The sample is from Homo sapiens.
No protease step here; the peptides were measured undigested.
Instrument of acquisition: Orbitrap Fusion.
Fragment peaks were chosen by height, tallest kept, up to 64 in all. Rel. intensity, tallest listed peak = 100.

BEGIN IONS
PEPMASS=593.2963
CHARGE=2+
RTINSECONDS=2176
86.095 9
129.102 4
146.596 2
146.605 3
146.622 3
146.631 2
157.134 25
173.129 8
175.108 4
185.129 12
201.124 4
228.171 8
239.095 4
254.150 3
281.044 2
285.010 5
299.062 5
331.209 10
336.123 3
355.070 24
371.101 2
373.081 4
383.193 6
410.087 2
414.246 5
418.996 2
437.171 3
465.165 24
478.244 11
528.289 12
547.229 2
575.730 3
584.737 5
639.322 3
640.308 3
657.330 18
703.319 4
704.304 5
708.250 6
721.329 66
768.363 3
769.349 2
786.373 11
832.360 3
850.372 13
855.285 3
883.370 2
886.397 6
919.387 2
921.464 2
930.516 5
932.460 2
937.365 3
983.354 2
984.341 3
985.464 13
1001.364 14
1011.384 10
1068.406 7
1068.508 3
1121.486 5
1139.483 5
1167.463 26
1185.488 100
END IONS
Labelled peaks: {"173.129": "a2", "201.124": "b2", "886.397": "y8", "921.464": "b9", "985.464": "y9", "1068.508": "b10"}
Likeliest peptide: TVVGEKGYSM[Oxidation]V
Assignment confidence: high
Calculated monoisotopic mass: 1184.5747 Da
Explained intensity: 6%
Backbone bonds with an ion: 4 of 10
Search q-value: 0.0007
From protein: Set1/Ash2 histone methyltransferase complex subunit ASH2 (ASH2L, Q9UBL3)
Location: 400-410
Neutral mass: 1184.578 Da